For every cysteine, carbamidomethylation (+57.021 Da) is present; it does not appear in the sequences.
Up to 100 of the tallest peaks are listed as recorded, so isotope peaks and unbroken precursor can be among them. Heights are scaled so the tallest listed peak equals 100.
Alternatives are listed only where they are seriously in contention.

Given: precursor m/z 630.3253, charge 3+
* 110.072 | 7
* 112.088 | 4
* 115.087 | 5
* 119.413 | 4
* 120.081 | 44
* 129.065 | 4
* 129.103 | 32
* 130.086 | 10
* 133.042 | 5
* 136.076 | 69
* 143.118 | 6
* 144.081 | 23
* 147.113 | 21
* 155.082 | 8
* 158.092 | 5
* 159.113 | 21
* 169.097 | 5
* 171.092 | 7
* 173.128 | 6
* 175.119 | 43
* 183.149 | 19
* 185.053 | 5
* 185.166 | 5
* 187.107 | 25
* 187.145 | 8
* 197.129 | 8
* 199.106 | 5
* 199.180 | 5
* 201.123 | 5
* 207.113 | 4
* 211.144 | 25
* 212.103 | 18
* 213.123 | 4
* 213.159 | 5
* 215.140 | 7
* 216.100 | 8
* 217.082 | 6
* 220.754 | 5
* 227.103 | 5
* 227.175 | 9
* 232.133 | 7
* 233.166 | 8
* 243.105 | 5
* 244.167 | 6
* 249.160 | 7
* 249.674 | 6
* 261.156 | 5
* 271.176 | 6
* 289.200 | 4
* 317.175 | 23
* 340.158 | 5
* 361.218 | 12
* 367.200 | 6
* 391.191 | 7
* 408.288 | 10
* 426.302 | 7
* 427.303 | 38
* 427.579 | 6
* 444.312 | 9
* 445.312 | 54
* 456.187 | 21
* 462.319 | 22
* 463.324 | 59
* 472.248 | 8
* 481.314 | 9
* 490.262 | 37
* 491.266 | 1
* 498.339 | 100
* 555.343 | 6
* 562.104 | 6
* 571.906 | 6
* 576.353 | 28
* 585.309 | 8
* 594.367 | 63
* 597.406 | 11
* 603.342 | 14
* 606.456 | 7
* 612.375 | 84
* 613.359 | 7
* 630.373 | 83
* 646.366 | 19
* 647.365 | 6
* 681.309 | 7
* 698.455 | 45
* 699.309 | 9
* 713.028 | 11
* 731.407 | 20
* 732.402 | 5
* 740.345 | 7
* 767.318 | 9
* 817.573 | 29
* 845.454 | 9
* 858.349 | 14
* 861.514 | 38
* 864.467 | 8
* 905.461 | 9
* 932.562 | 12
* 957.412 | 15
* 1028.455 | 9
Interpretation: LPGWDECVAYTVPLIR
Assignment confidence: almost certain, 99%
PTMs: only the fixed ones | Molecular formula: C87H133N21O24S | Monoisotopic mass: 1887.9553 Da | Error: -0.7 ppm | Explained intensity: 28% | Backbone bonds with an ion: 8 of 15 | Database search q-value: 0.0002 | From protein: Protein NipSnap (409442, A0A7M7H2P4) | Measured neutral mass: 1887.954 Da
Labelled peaks: 112.088 = R-NH3 immonium, 133.042 = C(cam) immonium, 136.076 = Y immonium, 158.092 = y1-NH3, 175.119 = y1, 183.149 = a2, 211.144 = b2, 249.674 = y4++, 271.176 = y2-NH3, 456.187 = int PGWD, 481.314 = y4-NH3, 498.339 = y4, 597.406 = y5, 698.455 = y6, 858.349 = b7, 861.514 = y7, 932.562 = y8, 957.412 = b8, 1028.455 = b9

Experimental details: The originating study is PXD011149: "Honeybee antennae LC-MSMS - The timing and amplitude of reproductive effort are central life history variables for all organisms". Species sampled: Apis mellifera. The study asks why honey bees selected for royal jelly production raise far more queens, focusing on sensory differences in nurse bees. Antennal proteomes of nurse bees from unselected Italian bees and royal jelly bees (3 colonies each) were compared by label-free quantification. The protein sample was treated with trypsin for digestion. Instrument: Q Exactive.